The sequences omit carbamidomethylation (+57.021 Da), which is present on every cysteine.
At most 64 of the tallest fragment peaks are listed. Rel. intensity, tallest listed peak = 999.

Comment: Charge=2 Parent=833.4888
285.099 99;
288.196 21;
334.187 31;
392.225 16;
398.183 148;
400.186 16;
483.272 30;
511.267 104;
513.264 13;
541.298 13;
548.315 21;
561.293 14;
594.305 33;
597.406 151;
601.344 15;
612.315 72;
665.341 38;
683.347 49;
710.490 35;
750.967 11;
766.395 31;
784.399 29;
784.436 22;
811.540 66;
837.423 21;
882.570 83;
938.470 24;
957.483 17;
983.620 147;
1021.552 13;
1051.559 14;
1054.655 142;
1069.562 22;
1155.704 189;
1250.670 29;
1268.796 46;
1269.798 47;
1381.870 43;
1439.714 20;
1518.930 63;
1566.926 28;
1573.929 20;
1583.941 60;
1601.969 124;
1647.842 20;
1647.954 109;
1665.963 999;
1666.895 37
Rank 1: M[+15.9949]HLLTATATIPLVLR
Conf.: very strong
Modifications: oxidation on M1; Chemical formula: C75H132N20O20S; Error: -1.0 ppm; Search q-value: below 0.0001; Protein match: Fibrinogen gamma chain (fgg, A0A8D0CT84); Residues: 254-268; Order taken from the database: P11-R15
Peak labels: y5 (597.406); y6 (710.490); y7 (811.540); y8 (882.570); y9 (983.620); y10 (1054.655); y11 (1155.704); y12 (1268.796); y13 (1381.870); y14 (1518.930); b2 (285.099); b3 (398.183); b4 (511.267); b5 (612.315); b6 (683.347); b7 (784.399); b10 (1069.562); y14-H2O²⁺ (750.967); b3-CH4SO (334.187); b5-CH4SO (548.315); b5-H2O (594.305); b6-H2O (665.341); b7-H2O (766.395); b8-H2O (837.423); b9-H2O (938.470); b10-H2O (1051.559); a4 (483.272); p (1665.963); y12 13C (1269.798)

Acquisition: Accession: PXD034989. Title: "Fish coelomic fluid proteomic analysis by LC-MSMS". The digesting enzyme was trypsin. Mass spectrometer used: timsTOF Pro.